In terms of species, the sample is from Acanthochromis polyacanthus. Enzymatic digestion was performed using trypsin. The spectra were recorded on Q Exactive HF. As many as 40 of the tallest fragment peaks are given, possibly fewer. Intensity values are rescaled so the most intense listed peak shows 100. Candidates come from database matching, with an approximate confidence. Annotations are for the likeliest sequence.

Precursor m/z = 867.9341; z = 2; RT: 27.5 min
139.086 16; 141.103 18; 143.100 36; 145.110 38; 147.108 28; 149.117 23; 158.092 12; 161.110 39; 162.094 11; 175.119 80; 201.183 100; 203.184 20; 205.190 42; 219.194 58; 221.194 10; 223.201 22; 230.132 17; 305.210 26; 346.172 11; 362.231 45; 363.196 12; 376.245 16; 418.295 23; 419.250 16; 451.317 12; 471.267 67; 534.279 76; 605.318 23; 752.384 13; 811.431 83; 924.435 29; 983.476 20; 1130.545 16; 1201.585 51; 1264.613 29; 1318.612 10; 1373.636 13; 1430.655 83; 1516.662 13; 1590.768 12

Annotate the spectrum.
y(1) +R at 175.12, y(3) +ST at 363.20, y(7) at 811.43, y(9) +GD at 983.48, y(10) +F at 1130.55, y(11) +A at 1201.59, y(13) +GD at 1373.64, b(1) +[iTRAQ8plex]-G at 362.23, b(2) +G at 419.25, b(3) +D at 534.28, b(4) +A at 605.32, b(5) +F at 752.38, b(7) +GD at 924.44, y(1)-NH3 at 158.09, y(3)-NH3 at 346.17, whole tag at 305.21

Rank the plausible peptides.
[iTRAQ8plex]-GGDAFGDTSFLSTR
Estimated probability: 99%

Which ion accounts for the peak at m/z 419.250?
m/z 419.250: b(2), the first 2 residues (GG), charge 1+.